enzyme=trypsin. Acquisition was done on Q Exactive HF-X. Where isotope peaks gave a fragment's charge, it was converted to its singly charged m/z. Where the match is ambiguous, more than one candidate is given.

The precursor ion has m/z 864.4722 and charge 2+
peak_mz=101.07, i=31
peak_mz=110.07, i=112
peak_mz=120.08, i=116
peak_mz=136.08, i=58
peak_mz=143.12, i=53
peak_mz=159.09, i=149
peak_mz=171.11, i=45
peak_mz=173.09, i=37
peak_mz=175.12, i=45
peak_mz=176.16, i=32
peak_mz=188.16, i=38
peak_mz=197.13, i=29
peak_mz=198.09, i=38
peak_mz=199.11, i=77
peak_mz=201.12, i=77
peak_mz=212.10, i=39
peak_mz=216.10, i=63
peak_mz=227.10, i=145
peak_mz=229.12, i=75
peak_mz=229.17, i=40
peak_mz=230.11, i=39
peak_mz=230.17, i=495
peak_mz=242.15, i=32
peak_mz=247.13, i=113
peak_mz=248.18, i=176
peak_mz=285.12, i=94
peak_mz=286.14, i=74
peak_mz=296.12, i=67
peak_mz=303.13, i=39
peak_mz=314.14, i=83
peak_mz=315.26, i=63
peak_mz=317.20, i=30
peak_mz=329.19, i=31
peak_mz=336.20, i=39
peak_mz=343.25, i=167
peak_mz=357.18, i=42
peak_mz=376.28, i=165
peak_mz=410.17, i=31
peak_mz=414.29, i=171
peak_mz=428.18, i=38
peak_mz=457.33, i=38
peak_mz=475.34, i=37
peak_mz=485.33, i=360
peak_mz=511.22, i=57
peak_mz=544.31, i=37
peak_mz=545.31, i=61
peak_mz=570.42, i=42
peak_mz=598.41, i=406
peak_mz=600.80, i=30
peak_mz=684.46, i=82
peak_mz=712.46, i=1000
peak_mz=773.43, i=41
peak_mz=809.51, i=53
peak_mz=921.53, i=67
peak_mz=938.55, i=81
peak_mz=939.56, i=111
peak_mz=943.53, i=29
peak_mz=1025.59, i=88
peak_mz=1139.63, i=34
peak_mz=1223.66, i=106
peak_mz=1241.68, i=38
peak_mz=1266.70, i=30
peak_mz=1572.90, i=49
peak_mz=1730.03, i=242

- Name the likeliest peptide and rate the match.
  [TMT6plex]-LAALNPESNTAGLDI
Probability: 0.99

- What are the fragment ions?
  {"143.12": "internal-GL-CO", "171.11": "internal-GL", "173.09": "internal-TA", "198.09": "internal-NT-H2O", "199.11": "internal-PE-CO", "212.10": "internal-NP", "216.10": "internal-NT", "227.10": "internal-PE", "229.12": "y2-H2O", "230.11": "internal-TAG", "230.17": "whole tag", "242.15": "internal-AGL", "247.13": "y2", "285.12": "internal-SNT-H2O", "286.14": "internal-GLD", "296.12": "internal-PES-H2O", "303.13": "internal-SNT", "314.14": "internal-PES", "315.26": "a1", "343.25": "b1", "357.18": "internal-AGLD", "414.29": "b2", "428.18": "internal-NPES", "457.33": "a3", "485.33": "b3", "570.42": "a4", "598.41": "b4", "684.46": "a5", "712.46": "b5", "809.51": "b6", "921.53": "b7-NH3", "938.55": "b7", "1025.59": "b8", "1139.63": "b9"}

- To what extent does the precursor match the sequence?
  Error -0.3 ppm vs. calculated m/z 864.4725.

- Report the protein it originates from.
  Chloride intracellular channel protein 1 (CLIC1, O00299), residues 96 to 110.

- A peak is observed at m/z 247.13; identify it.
  Ion: y2. m/z: 247.13. Corresponds to the last 2 residues (DI), charge 1+.

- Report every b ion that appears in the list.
  b1, b2, b3, b4, b5, b6, b7, b8 and b9.